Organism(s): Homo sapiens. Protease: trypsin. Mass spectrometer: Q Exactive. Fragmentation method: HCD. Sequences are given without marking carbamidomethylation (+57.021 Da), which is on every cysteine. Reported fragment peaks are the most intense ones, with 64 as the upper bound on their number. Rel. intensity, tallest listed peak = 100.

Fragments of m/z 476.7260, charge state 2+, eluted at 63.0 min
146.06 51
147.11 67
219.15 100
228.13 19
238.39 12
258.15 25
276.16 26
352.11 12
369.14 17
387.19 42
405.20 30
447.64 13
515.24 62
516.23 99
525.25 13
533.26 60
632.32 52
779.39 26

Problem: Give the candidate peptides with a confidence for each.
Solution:
- [Acetyl]-MFVQEEK (prob. 99%)

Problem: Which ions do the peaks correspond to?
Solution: 146.06: a1, 147.11: y1, 228.13: int VQ, 258.15: y2-H2O, 276.16: y2, 387.19: y3-H2O, 405.20: y3, 515.24: y4-H2O, 516.23: y4-NH3, 533.26: y4, 632.32: y5, 779.39: y6

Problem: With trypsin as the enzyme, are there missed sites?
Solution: Zero missed sites.